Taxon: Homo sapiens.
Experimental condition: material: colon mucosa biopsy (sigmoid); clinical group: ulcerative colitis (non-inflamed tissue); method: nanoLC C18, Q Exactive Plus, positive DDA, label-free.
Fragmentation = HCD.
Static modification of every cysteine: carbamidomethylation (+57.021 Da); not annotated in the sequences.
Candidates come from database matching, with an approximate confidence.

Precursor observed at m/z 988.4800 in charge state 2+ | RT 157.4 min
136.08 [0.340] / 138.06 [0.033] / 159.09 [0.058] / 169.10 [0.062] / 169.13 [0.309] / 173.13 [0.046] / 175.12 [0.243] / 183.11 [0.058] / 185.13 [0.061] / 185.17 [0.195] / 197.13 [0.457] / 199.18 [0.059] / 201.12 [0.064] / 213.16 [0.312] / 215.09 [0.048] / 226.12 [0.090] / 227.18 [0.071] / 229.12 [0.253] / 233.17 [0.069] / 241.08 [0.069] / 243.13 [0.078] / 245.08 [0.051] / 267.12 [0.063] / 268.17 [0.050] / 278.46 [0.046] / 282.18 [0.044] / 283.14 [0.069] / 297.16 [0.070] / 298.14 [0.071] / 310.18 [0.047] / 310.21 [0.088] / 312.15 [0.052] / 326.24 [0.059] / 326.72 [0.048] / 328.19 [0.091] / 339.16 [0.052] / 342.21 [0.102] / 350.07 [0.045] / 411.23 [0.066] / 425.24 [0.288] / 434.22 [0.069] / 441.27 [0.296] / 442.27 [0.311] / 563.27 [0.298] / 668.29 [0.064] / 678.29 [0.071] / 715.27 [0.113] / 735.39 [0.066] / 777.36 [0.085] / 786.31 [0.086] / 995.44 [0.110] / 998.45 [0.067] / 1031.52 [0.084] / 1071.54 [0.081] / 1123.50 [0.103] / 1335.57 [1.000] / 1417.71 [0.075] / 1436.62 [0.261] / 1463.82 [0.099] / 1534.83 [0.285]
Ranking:
  VLLDVTPDQSMVDEGMAR | secure, 99%
Molecular formula: C82H138N22O30S2
Mass error: +3.2 ppm
Matched intensity: 42%
Bond coverage: 12 of 17
Protein match: Isoleucine--tRNA ligase, cytoplasmic (IARS1, P41252)
Taxon: Homo sapiens
Precursor neutral mass: 1974.945 Da
Annotation:
m/z 175.12: y1
m/z 434.22: y4
m/z 563.27: y5
m/z 678.29: y6
m/z 777.36: y7
m/z 995.44: y9
m/z 1123.50: y10
m/z 1335.57: y12
m/z 668.29: y12++
m/z 1436.62: y13
m/z 213.16: b2
m/z 326.24: b3
m/z 441.27: b4
m/z 185.17: a2
m/z 328.19: int LDV
m/z 342.21: int LLD